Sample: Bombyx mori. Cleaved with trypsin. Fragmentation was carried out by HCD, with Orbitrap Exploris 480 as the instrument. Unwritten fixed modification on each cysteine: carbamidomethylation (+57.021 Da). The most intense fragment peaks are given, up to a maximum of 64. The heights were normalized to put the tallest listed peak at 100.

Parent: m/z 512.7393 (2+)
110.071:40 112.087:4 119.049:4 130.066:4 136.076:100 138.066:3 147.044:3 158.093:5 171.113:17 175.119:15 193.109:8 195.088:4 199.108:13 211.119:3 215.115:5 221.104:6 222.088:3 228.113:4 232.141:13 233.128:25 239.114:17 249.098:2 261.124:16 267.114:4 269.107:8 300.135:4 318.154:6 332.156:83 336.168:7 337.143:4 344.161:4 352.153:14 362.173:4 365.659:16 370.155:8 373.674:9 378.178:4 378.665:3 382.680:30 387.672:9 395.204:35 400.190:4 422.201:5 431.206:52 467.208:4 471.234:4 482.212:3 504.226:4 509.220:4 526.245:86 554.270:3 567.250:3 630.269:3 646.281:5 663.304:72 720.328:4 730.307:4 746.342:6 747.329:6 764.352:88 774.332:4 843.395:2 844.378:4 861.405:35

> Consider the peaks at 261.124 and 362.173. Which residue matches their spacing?
The spacing comes out at 101.049. That corresponds to threonine (T), residue mass 101.048.

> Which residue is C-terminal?
Arginine (R).

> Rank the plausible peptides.
YPTHMYGR
Estimated confidence: 99%

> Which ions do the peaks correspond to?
{"imm H": 110.071, "imm R-NH3": 112.087, "imm Y": 136.076, "y1-NH3": 158.093, "internal PT-CO": 171.113, "y1": 175.119, "internal PT": 199.108, "internal TH-CO": 211.119, "y2-NH3": 215.115, "internal TH-H2O": 221.104, "y2": 232.141, "a2": 233.128, "internal TH": 239.114, "b2": 261.124, "internal HM": 269.107, "internal PTH-H2O": 318.154, "y5++": 332.156, "internal PTH": 336.168, "b3-H2O": 344.161, "b3": 362.173, "internal THM": 370.155, "y6-H2O++": 373.674, "y3-NH3": 378.178, "y6++": 382.680, "y3": 395.204, "y7-H2O++": 422.201, "y7++": 431.206, "internal PTHM": 467.208, "precursor-NH3++": 504.226, "y4-NH3": 509.220, "y4": 526.245, "b5": 630.269, "y5-NH3": 646.281, "y5": 663.304, "y6-H2O": 746.342, "y6-NH3": 747.329, "y6": 764.352, "y7-H2O": 843.395, "y7-NH3": 844.378, "y7": 861.405}

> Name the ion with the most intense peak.
m/z 136.076, ion imm Y, the immonium ion of tyrosine.

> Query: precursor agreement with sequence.
The error is +4.3 ppm relative to the theoretical m/z of 512.7371.